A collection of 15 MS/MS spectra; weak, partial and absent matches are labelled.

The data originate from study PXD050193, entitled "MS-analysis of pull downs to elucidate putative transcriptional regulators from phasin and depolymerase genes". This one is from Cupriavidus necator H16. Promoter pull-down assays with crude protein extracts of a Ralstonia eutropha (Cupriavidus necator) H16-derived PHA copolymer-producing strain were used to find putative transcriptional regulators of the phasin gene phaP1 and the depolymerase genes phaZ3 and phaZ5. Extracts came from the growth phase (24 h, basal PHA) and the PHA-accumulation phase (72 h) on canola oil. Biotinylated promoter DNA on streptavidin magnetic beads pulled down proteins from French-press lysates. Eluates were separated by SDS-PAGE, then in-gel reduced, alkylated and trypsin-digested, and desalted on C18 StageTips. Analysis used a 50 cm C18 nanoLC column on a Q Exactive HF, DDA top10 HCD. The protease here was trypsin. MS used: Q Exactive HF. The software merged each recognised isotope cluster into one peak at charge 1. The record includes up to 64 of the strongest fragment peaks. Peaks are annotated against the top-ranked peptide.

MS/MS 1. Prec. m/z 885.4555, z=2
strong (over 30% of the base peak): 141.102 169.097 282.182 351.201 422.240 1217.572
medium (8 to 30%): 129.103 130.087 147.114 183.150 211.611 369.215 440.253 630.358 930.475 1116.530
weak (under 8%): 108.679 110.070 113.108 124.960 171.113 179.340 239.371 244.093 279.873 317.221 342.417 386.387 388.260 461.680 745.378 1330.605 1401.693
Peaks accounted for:
mz,ion
147.114,y1 +K
317.221,y3 +GI
388.260,y4 +A
630.358,y6 +QN
745.378,y7 +D
930.475,y9 +NA
1116.530,y11 +GE
1217.572,y12 +T
1401.693,y14 +AL
169.097,b2 +(+26)-AA
282.182,b3 +I
369.215,b4 +S
440.253,b5 +A
129.103,y1-H2O
130.087,y1-NH3
351.201,b4-H2O
422.240,b5-H2O
141.102,a2
171.113,internal-GI
244.093,internal-EN
Plausible peptides:
1. (+26)-AAISALTGENADQNAGIK: 90%

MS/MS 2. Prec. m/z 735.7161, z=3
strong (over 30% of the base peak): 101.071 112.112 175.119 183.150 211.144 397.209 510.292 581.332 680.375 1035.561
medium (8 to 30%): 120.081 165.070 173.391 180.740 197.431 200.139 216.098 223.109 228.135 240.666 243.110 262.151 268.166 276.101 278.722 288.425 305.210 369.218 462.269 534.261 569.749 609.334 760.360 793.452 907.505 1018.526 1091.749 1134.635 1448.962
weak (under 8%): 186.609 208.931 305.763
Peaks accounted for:
mz,ion
175.119,y1 +R
262.151,y2 +S
462.269,y4 +SL
609.334,y5 +F
680.375,y6 +A
793.452,y7 +I
907.505,y8 +N
1035.561,y9 +Q
1134.635,y10 +V
211.144,b2 +(+26)-LA
268.166,b3 +G
397.209,b4 +E
510.292,b5 +L
581.332,b6 +A
1018.526,y9-NH3
112.112,a1
183.150,a2
200.139,internal-QV-CO
216.098,internal-SQ
228.135,internal-QV
243.110,internal-QN
276.101,internal-QM(ox)
101.071,imm(Q)
120.081,imm(F)
Plausible peptides:
1. (+26)-LAGELASQM(ox)QVQNIAFSLSR: 90%

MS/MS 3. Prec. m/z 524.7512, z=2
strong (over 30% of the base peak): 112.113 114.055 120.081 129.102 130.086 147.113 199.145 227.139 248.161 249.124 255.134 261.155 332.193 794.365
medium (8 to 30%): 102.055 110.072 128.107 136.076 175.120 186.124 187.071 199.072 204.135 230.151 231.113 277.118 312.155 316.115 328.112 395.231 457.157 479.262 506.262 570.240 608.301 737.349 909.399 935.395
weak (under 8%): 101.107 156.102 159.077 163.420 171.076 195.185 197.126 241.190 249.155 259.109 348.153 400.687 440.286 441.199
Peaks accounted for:
mz,ion
147.113,y1 +K
204.135,y2 +G
261.155,y3 +G
332.193,y4 +A
479.262,y5 +F
608.301,y6 +E
737.349,y7 +E
794.365,y8 +G
909.399,y9 +D
255.134,b2 +(+26)-ID
312.155,b3 +G
441.199,b4 +E
570.240,b5 +E
129.102,y1-H2O
130.086,y1-NH3
186.124,y2-H2O
112.113,a1
227.139,a2
159.077,internal-GE-CO
187.071,internal-GE
249.124,internal-EF-CO
259.109,internal-EF-H2O
277.118,internal-EF
316.115,internal-GEE
348.153,internal-EFA
101.107,imm(K)
102.055,imm(E)
120.081,imm(F)
Plausible peptides:
1. (+26)-IDGEEFAGGK: 90%

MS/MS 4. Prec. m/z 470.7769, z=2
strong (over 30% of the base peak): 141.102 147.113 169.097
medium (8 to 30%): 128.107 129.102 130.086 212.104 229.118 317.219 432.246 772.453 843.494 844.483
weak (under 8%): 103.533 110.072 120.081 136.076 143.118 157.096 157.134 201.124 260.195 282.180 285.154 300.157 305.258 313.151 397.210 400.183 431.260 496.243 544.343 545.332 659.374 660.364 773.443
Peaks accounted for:
mz,ion
147.113,y1 +K
260.195,y2 +I
317.219,y3 +G
431.260,y4 +N
544.343,y5 +L
659.374,y6 +D
772.453,y7 +I
843.494,y8 +A
169.097,b2 +PA
282.180,b3 +I
397.210,b4 +D
129.102,y1-H2O
130.086,y1-NH3
141.102,a2
201.124,internal-ID-CO
229.118,internal-ID
285.154,internal-LNG
300.157,internal-AID
400.183,internal-DLNG
Plausible peptides:
1. PAIDLNGIK: 99%

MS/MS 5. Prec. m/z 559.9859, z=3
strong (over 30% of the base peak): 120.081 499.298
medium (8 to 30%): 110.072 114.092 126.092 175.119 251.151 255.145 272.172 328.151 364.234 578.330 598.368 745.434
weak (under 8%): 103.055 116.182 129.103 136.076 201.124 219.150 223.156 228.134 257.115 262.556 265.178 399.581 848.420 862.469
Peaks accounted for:
mz,ion
175.119,y1 +R
272.172,y2 +P
499.298,y4 +GK(ac)
598.368,y5 +V
745.434,y6 +F
251.151,b2 +LH
364.234,b3 +L
578.330,b5 +VD
255.145,y2-NH3
223.156,a2
228.134,internal-LN
110.072,imm(H)
120.081,imm(F)
126.092,imm(K(ac)-NH3)
Plausible peptides:
1. LHLVDLNGAFVGK(ac)PR: 90%

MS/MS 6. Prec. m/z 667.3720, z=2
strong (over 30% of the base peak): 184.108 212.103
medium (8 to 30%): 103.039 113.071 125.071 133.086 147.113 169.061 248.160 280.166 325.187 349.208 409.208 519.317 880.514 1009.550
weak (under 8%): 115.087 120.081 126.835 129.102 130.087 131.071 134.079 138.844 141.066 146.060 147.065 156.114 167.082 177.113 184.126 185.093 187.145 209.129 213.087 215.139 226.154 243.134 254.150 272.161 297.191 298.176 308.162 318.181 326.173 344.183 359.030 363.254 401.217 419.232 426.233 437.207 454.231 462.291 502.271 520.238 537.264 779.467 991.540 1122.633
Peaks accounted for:
mz,ion
147.113,y1 +K
248.160,y2 +T
349.208,y3 +T
462.291,y4 +L
519.317,y5 +G
779.467,y7 +LF
880.514,y8 +T
1009.550,y9 +E
1122.633,y10 +L
212.103,b2 +(+26)-AN
325.187,b3 +L
454.231,b4 +E
129.102,y1-H2O
130.087,y1-NH3
991.540,y9-H2O
308.162,b3-NH3
437.207,b4-NH3
537.264,b5-H2O
184.108,a2
297.191,a3
426.233,a4
187.145,internal-TL-CO
215.139,internal-TL
243.134,internal-LE
254.150,internal-GLT-H2O
272.161,internal-GLT
318.181,internal-LFG
326.173,internal-LET-H2O
344.183,internal-LET
419.232,internal-TLFG
120.081,imm(F)
Plausible peptides:
1. (+26)-ANLETLFGLTTK: 80%
2. something unlisted: 20%

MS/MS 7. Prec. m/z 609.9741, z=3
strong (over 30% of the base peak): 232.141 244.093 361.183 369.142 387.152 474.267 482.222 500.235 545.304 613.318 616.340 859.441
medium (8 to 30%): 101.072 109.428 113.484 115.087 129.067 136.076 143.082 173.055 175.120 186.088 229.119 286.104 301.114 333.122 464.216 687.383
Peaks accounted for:
mz,ion
175.120,y1 +R
232.141,y2 +G
361.183,y3 +E
474.267,y4 +I
545.304,y5 +A
616.340,y6 +A
687.383,y7 +A
286.104,b2 +(ac)-EN
387.152,b3 +T
500.235,b4 +I
613.318,b5 +I
369.142,b3-H2O
482.222,b4-H2O
101.072,internal-GA-CO
115.087,internal-AA-CO
129.067,internal-GA
143.082,internal-AA
173.055,internal-DG
186.088,internal-GAG
229.119,internal-ID
244.093,internal-DGA
301.114,internal-DGAG
Plausible peptides:
1. (ac)-ENTIIIDGAGDAAAIEGR: 90%

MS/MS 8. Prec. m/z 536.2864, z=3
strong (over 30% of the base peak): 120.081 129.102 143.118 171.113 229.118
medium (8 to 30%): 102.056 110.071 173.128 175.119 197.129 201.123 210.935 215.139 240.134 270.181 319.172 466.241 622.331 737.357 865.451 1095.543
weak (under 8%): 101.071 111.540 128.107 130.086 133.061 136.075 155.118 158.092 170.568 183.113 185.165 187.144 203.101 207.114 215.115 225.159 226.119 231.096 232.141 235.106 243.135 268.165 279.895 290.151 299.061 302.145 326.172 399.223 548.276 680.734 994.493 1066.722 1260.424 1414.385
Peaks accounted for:
mz,ion
175.119,y1 +R
232.141,y2 +G
319.172,y3 +S
466.241,y4 +F
622.331,y6 +GV
737.357,y7 +N(deam)
865.451,y8 +K
994.493,y9 +E
1095.543,y10 +T
548.276,y10++
171.113,b2 +GL
270.181,b3 +V
399.223,b4 +E
158.092,y1-NH3
215.115,y2-NH3
302.145,y3-NH3
143.118,a2
187.144,internal-IT-CO
197.129,internal-IT-H2O
201.123,internal-VE-CO
203.101,internal-TE-CO
207.114,internal-FS-CO
215.139,internal-IT
229.118,internal-VE
231.096,internal-TE
235.106,internal-FS
243.135,internal-EI
102.056,imm(E)
120.081,imm(F)
Plausible peptides:
1. GLVEITEKN(deam)GVFSGR: 99%

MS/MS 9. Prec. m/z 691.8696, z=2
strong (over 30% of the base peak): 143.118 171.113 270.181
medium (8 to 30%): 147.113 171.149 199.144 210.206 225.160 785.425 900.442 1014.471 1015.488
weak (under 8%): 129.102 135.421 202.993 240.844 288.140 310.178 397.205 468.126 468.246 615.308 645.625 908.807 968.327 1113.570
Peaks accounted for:
mz,ion
147.113,y1 +K
310.178,y2 +Y
397.205,y3 +S
468.246,y4 +A
615.308,y5 +F
785.425,y7 +GL
900.442,y8 +N(deam)
1014.471,y9 +N
1113.570,y10 +V
171.113,b2 +VA
270.181,b3 +V
129.102,y1-H2O
143.118,a2
171.149,internal-VV-CO
199.144,internal-VV
Plausible peptides:
1. VAVVNN(deam)GLFASYK: 98%

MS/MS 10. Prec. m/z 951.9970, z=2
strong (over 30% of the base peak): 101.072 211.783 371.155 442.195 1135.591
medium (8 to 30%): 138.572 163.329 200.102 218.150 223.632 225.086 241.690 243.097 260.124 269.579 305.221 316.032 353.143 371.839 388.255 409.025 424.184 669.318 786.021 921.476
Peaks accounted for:
mz,ion
218.150,y2 +AK
388.255,y4 +AV
921.476,y9
1135.591,y11 +TL
243.097,b2 +(ac)-AE
371.155,b3 +Q
442.195,b4 +A
669.318,b6 +LN
225.086,b2-H2O
353.143,b3-H2O
424.184,b4-H2O
200.102,internal-QA
101.072,imm(Q)
Plausible peptides:
1. (ac)-AEQALNVTLSAIM(ox)DAVAK: 40%
2. something unlisted: 60%

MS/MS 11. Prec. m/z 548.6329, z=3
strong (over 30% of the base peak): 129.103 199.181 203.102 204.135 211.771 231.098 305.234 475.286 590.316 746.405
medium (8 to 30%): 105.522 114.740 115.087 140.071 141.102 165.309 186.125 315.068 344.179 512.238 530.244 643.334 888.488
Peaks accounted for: no ion series assigned
Plausible peptides: unassigned

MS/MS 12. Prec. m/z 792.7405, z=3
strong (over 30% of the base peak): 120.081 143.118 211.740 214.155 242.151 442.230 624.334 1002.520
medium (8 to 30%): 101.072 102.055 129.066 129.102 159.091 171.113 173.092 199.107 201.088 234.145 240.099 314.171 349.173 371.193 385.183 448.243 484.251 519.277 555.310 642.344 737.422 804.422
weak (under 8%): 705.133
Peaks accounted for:
mz,ion
234.145,y2 +SK
349.173,y3 +D
448.243,y4 +V
519.277,y5 +A
804.422,y7 +WV
1002.520,y9 +PT
171.113,b1 +(cam)-I
242.151,b2 +A
371.193,b3 +E
442.230,b4 +A
555.310,b5 +L
642.344,b6 +S
129.102,y1-H2O
624.334,b6-H2O
737.422,b7-H2O
143.118,a1
214.155,a2
173.092,internal-AE-CO
199.107,internal-PT
201.088,internal-AE
314.171,internal-EAL
101.072,imm(Q)
102.055,imm(E)
120.081,imm(F)
159.091,imm(W)
Plausible peptides:
1. (cam)-IAEALSLAEQSGFPTWVAVDSK: 90%

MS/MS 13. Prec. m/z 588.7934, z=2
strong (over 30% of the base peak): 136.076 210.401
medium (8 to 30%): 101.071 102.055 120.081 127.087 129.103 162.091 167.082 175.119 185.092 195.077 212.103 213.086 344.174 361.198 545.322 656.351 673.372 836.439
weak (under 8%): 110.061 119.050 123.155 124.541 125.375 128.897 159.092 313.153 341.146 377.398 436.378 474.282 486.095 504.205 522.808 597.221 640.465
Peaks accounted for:
mz,ion
175.119,y1 +R
361.198,y2 +W
474.282,y3 +L
545.322,y4 +A
673.372,y5 +Q
836.439,y6 +Y
212.103,b2 +(+26)-QG
341.146,b3 +E
504.205,b4 +Y
344.174,y2-NH3
656.351,y5-NH3
195.077,b2-NH3
127.087,a1
313.153,a3
101.071,imm(Q)
102.055,imm(E)
136.076,imm(Y)
159.092,imm(W)
Plausible peptides:
1. (+26)-QGEYQALWR: 90%

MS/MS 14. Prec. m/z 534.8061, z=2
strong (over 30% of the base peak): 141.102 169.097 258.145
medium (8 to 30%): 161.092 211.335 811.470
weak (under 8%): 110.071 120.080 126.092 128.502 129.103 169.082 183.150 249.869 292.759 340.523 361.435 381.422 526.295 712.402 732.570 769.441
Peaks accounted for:
mz,ion
161.092,y2 +AA
258.145,y3 +P
526.295,b4
712.402,b6 +SV
811.470,b7 +V
Plausible peptides:
1. (ac)-KQQVSVVPAA: 25%
2. K(ac)QQVSVVPAA: 5%
3. something unlisted: 70%
Too few site-determining ions to place the modification firmly.

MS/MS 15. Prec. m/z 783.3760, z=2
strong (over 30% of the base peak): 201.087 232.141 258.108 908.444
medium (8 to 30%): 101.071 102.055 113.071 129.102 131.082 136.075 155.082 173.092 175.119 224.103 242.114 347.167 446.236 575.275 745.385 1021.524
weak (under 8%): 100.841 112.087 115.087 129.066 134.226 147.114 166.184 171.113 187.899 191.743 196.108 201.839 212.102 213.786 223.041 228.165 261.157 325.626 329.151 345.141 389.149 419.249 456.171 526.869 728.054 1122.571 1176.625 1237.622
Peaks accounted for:
mz,ion
175.119,y1 +R
232.141,y2 +G
347.167,y3 +N(deam)
446.236,y4 +V
575.275,y5 +E
745.385,y7 +GL
908.444,y8 +Y
1021.524,y9 +L
1122.571,y10 +T
1237.622,y11 +D
201.087,b2 +AE
258.108,b3 +G
173.092,a2
101.071,internal-GA-CO
129.066,internal-GA
171.113,internal-GL
345.141,internal-GADT
102.055,imm(E)
112.087,imm(R-NH3)
136.075,imm(Y)
Plausible peptides:
1. AEGADTLYGLEVN(deam)GR: 99%